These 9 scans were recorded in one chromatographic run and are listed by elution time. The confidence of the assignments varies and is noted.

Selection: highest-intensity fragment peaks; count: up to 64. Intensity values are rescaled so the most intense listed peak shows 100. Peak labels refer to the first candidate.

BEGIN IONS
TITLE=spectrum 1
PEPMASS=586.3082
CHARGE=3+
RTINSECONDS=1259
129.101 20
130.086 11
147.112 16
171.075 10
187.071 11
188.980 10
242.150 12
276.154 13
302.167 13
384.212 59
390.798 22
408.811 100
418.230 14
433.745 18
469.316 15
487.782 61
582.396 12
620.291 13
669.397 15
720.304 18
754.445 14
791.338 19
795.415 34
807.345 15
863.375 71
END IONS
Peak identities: 129.101 y1-H2O | 791.338 y7 | 720.304 y6 | 147.112 y1 | 469.316 b4 | 276.154 y2 | 582.396 b5 | 130.086 y1-NH3
Suggested sequence: KIQVLQQQADEAEEK
P(correct): 90%
Share of listed intensity explained: 20% | Stretches of unproven order: K1-V4, D10-E13

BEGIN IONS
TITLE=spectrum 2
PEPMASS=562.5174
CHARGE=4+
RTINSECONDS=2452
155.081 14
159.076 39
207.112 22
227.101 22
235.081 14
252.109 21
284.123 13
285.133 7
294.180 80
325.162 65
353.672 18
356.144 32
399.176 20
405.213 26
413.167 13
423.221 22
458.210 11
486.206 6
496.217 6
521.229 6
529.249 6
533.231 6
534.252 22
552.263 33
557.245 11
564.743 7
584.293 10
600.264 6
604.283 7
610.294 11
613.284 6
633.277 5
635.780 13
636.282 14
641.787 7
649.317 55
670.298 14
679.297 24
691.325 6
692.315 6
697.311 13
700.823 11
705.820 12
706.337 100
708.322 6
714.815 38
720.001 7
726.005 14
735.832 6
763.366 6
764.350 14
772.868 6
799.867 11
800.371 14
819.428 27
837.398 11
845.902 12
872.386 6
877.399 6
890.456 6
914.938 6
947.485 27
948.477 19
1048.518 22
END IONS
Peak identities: 706.337 y6 | 294.180 y2 | 325.162 y5++ | 649.317 y5 | 159.076 b2 | 714.815 b13++ | 552.263 y4 | 356.144 int PEE | 947.485 y9 | 819.428 y7 | 405.213 y3-H2O | 679.297 b12++ | 423.221 y3 | 1048.518 y10 | 227.101 int PE | 534.252 y4-H2O | 252.109 int NH | 399.176 int FNH | 353.672 y6++ | 670.298 b12-H2O++ | 726.005 y19+++ | 155.081 int GP | 800.371 b15++ M+1 | 413.167 int GPEE | 284.123 int GPE | 845.902 y15++ | 799.867 b15++ | 557.245 b5 | 837.398 y15-NH3++ | 584.293 y11-H2O++ | 285.133 int HF | 641.787 b11-H2O++ | 600.264 b10++ | 890.456 y8 | 763.366 y14-H2O++ | 486.206 int SFNH | 529.249 a5
Suggested sequence: ASFNHFDKDHTGALGPEEFK
P(correct): 99%
Share of listed intensity explained: 78% | Stretches of unproven order: F3-H5, F6-H10, F19-K20

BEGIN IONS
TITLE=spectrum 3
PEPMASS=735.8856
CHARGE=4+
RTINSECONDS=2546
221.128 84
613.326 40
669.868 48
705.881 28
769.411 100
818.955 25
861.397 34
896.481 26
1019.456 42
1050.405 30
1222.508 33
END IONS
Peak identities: 769.411 b14++ | 669.868 b12++ | 1019.456 y10 | 613.326 b11++ | 861.397 y8 | 896.481 b17-NH3++ | 818.955 b15++
Suggested sequence: KQSKPVTTPEEIAQVATISANGDEEIGK
P(correct): 60%

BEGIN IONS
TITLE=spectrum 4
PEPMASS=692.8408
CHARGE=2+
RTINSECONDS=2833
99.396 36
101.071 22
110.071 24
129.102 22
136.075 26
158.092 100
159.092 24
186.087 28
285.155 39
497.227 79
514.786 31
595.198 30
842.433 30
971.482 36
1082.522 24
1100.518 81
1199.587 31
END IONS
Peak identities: 158.092 a2 | 1100.518 y8 | 285.155 b3 | 971.482 y7 | 1199.587 y9 | 842.433 y6 | 186.087 b2 | 136.075 imm Y | 1082.522 y8-H2O
Suggested sequence: NAVEEYVYEIR
P(correct): 90%
Share of listed intensity explained: 60% | Stretches of unproven order: N1-A2, Y6-R11

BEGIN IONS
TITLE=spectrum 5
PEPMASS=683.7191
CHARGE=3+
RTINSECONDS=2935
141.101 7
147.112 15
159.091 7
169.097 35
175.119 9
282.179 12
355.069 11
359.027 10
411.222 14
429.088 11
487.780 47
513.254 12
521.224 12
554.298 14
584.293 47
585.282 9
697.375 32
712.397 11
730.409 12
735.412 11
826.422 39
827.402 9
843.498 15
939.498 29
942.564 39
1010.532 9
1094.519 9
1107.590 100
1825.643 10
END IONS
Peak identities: 1107.590 y10 | 584.293 y5 | 942.564 b9 | 826.422 y7 | 169.097 int PA | 697.375 y6 | 939.498 y8 | 843.498 b8 | 554.298 y10++ | 411.222 int PALE | 730.409 b7 | 282.179 int PAL | 513.254 y4 | 712.397 b7-H2O | 175.119 y1 | 1010.532 y9 | 141.101 int PA-CO
Suggested sequence: KISSVQSIVPALEIANSHR
P(correct): 99%
Share of listed intensity explained: 73% | Stretches of unproven order: K1-S7, N16-H18

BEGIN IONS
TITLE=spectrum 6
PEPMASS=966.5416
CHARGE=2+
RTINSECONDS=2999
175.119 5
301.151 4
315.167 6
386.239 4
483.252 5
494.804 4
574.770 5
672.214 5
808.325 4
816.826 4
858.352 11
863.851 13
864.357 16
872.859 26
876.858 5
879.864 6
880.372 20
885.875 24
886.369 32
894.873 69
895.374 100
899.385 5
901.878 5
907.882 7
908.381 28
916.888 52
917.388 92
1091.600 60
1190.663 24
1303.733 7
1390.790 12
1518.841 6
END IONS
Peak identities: 1091.600 y10 | 1190.663 y11 | 1390.790 y13 | 1303.733 y12 | 1518.841 y14 | 315.167 b3 | 175.119 y1
Suggested sequence: ISNVQSIVPALEIANAHR
P(correct): 90%
Share of listed intensity explained: 18% | Protein match: 60 kDa heat shock protein, mitochondrial (hspd1.L, A0A1L8EX90) | Stretches of unproven order: I1-N3, P9-H17

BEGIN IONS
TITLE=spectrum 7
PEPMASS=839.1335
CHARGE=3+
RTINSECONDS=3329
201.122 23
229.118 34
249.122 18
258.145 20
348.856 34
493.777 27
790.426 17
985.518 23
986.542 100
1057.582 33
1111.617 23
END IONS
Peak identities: 986.542 y9 | 229.118 b2 | 1057.582 y10 | 493.777 y9++ | 201.122 a2 | 1111.617 b11 | 258.145 int TGV | 249.122 int TF | 790.426 y7
Suggested sequence: VETGVIKPGMVVTFAPVNVTTEVK
P(correct): 30%
Also possible: VETGVLKPGMVVTFAPVNVTTEVK (prob. 30%)
The I/L forms fit the peaks equally well.

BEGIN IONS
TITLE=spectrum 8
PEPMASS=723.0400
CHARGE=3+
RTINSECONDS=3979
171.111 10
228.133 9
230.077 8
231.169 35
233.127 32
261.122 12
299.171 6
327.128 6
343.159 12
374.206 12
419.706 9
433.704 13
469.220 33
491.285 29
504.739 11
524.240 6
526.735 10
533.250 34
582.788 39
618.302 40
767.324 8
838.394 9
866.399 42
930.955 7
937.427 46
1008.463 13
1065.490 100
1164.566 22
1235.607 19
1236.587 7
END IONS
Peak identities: 1065.490 b12 | 937.427 b10 | 866.399 b9 | 618.302 b14++ | 582.788 b13++ | 231.169 y2 | 533.250 b12++ | 469.220 b10++ | 233.127 int PY-CO | 491.285 y4 | 1164.566 b13 | 1235.607 b14 | 433.704 b9++ | 1008.463 b11 | 343.159 int LDN | 374.206 int PYL | 261.122 int PY | 504.739 b11++ | 171.111 int VA | 228.133 int GVA | 767.324 b8 | 230.077 int DN | 524.240 b12-H2O++ | 299.171 int GVAA | 327.128 int DNP
Suggested sequence: AIEHSDGGVAAGVAVLDNPYLV
P(correct): 90%
Share of listed intensity explained: 93% | Stretches of unproven order: A1-G8, V15-N18, P19-Y20, L21-V22

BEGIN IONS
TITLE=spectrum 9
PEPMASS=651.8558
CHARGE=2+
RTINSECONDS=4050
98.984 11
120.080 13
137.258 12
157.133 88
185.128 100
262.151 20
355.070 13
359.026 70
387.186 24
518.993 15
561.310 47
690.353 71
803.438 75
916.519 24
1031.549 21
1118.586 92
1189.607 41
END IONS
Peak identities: 185.128 b2 | 1118.586 y9 | 157.133 a2 | 803.438 y6 | 690.353 y5 | 561.310 y4 | 1189.607 y10 | 916.519 y7 | 387.186 b4 | 1031.549 y8 | 262.151 y2
Suggested sequence: LASDLLEWISR
P(correct): 99%
Share of listed intensity explained: 82% | Stretches of unproven order: W8-I9, S10-R11

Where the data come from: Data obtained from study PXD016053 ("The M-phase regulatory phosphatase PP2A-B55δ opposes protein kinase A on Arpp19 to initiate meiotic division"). organism=Xenopus laevis. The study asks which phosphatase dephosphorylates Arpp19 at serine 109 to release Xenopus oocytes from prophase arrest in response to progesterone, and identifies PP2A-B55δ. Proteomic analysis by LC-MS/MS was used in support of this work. Proteins trypsin-digested overnight, desalted on ZipTip C18; nanoLC (50 cm PepMap C18, 98 min gradient) on Q Exactive Plus, full scan 70,000 resolution, HCD Top20 data-dependent MS/MS. Peptides were produced with trypsin as the protease. The instrument was Q Exactive Plus.